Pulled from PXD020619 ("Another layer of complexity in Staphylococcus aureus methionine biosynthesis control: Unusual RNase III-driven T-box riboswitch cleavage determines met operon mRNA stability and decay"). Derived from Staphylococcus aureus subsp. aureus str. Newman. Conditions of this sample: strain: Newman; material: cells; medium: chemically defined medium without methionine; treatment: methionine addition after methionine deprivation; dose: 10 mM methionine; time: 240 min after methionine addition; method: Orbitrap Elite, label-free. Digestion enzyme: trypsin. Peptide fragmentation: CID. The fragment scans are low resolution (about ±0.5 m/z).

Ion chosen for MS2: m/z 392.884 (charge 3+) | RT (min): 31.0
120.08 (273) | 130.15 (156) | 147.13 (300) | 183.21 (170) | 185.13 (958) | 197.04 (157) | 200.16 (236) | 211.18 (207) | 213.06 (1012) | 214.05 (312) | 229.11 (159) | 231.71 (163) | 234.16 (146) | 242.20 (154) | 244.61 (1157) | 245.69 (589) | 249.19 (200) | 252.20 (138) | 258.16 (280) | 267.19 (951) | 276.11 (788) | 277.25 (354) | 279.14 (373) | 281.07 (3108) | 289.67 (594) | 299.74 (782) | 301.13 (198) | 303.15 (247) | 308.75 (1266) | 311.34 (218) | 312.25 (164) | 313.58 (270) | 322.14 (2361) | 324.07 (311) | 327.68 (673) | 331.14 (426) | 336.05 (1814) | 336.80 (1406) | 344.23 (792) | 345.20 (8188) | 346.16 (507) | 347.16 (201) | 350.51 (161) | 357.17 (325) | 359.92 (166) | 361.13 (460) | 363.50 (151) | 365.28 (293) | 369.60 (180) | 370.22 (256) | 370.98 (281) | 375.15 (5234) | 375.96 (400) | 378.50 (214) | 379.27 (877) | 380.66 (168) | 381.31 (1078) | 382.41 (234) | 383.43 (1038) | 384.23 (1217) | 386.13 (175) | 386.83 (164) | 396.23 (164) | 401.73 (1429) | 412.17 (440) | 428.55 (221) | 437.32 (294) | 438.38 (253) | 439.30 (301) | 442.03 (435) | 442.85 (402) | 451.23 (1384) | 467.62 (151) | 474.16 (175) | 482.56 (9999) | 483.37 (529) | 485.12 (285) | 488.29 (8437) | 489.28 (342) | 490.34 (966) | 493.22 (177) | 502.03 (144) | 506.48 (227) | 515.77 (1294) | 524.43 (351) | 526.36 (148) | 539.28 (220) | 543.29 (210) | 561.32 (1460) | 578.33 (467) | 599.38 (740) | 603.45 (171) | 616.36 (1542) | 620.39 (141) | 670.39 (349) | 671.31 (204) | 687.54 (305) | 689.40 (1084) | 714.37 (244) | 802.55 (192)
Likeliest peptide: GRFEAQLVEK - almost certain, 99%
Monoisotopic mass: 1175.6299 Da; Matched intensity: 61%; Backbone bonds with an ion: 8 of 9; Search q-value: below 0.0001; Stretches of unproven order: G1-R2
Fragment assignments:
- 120.08: imm(F)
- 147.13: y1+
- 244.61: y4++
- 258.16: y2-H2O+
- 276.11: y2+
- 281.07: b5++
- 308.75: y5++
- 345.20: b6++
- 361.13: b3+
- 375.15: y3+
- 375.96: y3+ 13C
- 401.73: b7++
- 451.23: b8++
- 482.56: y8++
- 488.29: y4+
- 489.28: y4+ 13C
- 490.34: b4+
- 515.77: b9++
- 543.29: b5-H2O+
- 561.32: b5+
- 616.36: y5+
- 689.40: b6+